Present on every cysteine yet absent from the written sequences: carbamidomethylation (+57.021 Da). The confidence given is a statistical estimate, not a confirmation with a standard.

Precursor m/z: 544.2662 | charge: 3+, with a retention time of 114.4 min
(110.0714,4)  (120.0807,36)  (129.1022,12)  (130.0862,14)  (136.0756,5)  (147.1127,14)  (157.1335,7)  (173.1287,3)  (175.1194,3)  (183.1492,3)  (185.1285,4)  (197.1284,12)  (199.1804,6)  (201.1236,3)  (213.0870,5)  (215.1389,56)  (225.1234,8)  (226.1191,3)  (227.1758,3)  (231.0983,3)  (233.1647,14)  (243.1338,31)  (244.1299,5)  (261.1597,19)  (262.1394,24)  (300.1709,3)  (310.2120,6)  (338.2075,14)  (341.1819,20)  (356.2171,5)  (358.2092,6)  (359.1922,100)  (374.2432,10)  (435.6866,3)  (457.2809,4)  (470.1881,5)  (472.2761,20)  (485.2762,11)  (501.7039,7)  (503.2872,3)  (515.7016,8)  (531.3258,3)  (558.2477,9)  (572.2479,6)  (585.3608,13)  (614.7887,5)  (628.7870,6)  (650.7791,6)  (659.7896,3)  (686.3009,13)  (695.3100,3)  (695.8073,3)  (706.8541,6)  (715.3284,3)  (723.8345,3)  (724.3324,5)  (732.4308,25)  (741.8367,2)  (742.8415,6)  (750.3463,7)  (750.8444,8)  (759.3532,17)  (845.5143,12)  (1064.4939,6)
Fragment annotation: [(147.1127, "y1"), (262.1394, "y2"), (723.8345, "y11^2"), (759.3532, "y12^2"), (185.1285, "b2"), (129.1022, "y1-18"), (130.0862, "y1-17"), (244.1299, "y2-18"), (750.3463, "y12-18^2"), (750.8444, "y12-17^2"), (157.1335, "a2"), (136.0756, "imm Y"), (724.3324, "y11^2+i")]
Top candidate: LANQYLECLILDK with a calcium ion in place of two protons (+37.947 Da); the site is not settled
P(correct): 40%
Measured neutral mass: 1629.777 Da

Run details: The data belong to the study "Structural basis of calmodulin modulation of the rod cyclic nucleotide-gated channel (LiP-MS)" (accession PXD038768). The sample was obtained from Bos taurus. Limited proteolysis coupled to mass spectrometry (LiP-MS) was used to map structural changes in the rod cyclic nucleotide-gated channel when it binds calmodulin, directly in native bovine rod outer segment membranes. Membrane suspensions were incubated with increasing amounts of calmodulin (0-3 ug) and briefly digested with proteinase K (LiP), or mock-treated with water as trypsin-only controls, in quadruplicates. Experimental condition: material: rod outer segment membranes. Proteolytic enzyme: trypsin. The mass spectrometer used was Orbitrap Exploris 480, with HCD as the fragmentation method.